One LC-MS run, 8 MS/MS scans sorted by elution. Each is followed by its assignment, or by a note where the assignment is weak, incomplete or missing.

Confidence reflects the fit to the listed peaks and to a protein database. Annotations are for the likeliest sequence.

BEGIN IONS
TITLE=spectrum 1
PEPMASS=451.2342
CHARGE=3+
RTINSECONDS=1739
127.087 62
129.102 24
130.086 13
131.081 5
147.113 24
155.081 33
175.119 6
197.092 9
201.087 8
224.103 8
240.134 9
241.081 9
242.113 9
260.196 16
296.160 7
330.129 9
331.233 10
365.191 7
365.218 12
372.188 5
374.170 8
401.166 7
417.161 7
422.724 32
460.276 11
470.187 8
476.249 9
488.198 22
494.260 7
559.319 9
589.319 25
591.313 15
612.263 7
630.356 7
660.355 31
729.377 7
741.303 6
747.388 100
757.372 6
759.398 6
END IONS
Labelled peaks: nothing assigned
Sequences that fit: no peptide assigned

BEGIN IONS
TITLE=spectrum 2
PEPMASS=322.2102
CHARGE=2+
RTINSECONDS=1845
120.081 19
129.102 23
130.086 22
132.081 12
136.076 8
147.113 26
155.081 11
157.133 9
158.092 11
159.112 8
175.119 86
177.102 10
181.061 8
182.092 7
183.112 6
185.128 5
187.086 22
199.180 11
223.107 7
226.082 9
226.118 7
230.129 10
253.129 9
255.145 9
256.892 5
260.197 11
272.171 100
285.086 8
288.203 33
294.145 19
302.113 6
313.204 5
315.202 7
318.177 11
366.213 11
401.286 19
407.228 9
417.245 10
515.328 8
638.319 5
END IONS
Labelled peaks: nothing assigned
Sequences that fit: not identified

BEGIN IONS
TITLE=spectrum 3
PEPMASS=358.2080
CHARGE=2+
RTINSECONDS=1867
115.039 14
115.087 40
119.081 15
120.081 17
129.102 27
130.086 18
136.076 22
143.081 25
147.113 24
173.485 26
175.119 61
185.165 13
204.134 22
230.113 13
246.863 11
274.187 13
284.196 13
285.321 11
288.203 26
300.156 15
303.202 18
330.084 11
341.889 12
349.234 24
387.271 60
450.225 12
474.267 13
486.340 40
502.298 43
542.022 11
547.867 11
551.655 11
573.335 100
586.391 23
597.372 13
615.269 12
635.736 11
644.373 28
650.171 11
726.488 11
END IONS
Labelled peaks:
ion	m/z
y1 +R	175.119
y2 +V	274.187
y3 +L	387.271
y4 +D	502.298
y5 +A	573.335
y6 +A	644.373
b2 +AA	143.081
a2	115.087
int ADL	300.156
Sequences that fit:
- AAADLVR | 98%
Modifications: none
Theoretical neutral mass: 714.4024 Da
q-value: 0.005

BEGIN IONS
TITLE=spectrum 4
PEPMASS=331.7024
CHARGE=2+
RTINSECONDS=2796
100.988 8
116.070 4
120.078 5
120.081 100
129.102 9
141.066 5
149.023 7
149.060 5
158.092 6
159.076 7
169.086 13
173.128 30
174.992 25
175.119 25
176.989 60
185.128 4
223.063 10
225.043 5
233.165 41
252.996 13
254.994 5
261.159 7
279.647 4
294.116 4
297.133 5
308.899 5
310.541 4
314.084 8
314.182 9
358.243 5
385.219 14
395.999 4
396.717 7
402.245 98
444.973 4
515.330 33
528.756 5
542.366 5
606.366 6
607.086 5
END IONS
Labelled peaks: nothing assigned
Sequences that fit: none found

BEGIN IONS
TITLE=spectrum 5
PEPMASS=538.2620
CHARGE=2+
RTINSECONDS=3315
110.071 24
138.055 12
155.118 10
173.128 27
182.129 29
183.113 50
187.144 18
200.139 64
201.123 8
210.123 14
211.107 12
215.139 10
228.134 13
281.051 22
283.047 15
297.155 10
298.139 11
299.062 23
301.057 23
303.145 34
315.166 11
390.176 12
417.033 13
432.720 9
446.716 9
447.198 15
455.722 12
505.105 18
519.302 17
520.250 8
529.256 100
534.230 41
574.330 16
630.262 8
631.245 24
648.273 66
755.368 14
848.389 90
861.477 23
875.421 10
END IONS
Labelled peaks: nothing assigned
Sequences that fit: no reliable match

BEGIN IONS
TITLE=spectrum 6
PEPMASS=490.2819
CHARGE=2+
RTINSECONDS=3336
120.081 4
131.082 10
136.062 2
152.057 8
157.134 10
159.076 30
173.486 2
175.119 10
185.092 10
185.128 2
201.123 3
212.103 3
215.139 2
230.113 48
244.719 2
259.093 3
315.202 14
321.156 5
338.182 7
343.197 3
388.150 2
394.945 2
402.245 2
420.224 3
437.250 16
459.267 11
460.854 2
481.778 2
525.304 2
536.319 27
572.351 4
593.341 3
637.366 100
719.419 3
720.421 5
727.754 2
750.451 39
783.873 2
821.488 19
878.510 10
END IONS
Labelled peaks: nothing assigned
Sequences that fit: not identified

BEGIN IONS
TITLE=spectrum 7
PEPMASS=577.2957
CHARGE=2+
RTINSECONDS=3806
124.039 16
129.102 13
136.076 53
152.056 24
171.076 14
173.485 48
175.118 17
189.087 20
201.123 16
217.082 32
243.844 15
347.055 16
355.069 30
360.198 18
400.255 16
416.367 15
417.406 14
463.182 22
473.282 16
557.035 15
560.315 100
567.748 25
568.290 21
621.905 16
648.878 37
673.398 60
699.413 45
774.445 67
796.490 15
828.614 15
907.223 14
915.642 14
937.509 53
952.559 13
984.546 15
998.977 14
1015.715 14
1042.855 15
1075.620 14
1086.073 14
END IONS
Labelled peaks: nothing assigned
Sequences that fit: no peptide assigned

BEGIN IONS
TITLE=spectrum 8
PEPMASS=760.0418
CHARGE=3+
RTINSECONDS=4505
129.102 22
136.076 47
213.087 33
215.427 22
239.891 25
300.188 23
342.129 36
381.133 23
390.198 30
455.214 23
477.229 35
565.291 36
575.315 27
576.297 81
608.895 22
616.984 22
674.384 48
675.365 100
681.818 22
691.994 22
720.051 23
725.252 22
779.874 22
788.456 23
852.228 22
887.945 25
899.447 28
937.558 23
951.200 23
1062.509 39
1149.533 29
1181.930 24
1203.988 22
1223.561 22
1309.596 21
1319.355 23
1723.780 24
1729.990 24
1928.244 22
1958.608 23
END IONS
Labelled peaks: nothing assigned
Sequences that fit: unassigned

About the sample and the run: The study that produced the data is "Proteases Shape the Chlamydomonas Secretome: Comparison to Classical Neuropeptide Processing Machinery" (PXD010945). The sample under study is from Chlamydomonas reinhardtii. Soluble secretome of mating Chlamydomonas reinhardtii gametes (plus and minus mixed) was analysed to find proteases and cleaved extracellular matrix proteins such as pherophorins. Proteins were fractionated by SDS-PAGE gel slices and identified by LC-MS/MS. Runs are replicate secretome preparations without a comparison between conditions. Conditions of this sample: material: soluble secretome of mating gametes; extract: SDS-PAGE gel slice, tryptic digest. Proteolysis was carried out with trypsin. MS used: Orbitrap Fusion.